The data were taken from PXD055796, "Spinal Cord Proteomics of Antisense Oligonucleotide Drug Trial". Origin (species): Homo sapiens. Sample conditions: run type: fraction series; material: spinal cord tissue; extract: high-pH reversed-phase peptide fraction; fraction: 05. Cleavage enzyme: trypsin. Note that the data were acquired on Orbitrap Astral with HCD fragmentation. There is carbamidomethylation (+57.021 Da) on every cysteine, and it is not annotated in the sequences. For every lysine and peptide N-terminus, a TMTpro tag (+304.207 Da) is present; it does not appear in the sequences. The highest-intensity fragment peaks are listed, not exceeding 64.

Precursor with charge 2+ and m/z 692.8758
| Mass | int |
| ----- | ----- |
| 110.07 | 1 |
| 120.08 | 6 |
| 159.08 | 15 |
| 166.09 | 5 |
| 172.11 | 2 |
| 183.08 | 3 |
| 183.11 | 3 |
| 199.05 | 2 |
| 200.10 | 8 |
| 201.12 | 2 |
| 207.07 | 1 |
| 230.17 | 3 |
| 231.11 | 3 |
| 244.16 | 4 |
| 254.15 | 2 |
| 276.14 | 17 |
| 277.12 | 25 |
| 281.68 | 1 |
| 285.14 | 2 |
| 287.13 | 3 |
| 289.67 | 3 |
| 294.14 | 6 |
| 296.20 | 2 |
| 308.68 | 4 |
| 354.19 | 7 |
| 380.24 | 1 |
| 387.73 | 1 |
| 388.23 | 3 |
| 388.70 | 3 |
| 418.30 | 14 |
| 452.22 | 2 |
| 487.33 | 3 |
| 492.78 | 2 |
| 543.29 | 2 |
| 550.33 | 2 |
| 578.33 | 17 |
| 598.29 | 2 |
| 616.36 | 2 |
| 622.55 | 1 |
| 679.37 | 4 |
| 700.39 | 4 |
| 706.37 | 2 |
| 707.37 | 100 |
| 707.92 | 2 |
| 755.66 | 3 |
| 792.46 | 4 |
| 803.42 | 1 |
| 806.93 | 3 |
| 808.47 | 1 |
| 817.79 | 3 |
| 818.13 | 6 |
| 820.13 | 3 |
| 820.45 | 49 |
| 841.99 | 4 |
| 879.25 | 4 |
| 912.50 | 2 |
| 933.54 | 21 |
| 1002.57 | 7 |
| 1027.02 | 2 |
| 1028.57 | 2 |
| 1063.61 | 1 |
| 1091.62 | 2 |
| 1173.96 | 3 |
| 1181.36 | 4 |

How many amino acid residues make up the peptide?
9 residues in total.

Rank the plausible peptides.
- LCELLSAQF [high]

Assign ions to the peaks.
120.08 = immonium F; 159.08 = SA internal; 166.09 = y1; 172.11 = AQ-CO internal; 183.11 = LS-H2O internal; 200.10 = AQ internal; 201.12 = LS internal; 276.14 = y2-H2O; 277.12 = y2-NH3; 287.13 = SAQ internal; 294.14 = y2; 418.30 = b1; 452.22 = y4; 550.33 = a2; 578.33 = b2; 679.37 = a3; 707.37 = b3; 792.46 = a4; 820.45 = b4; 933.54 = b5; 1002.57 = b6-H2O; 1063.61 = a7; 1091.62 = b7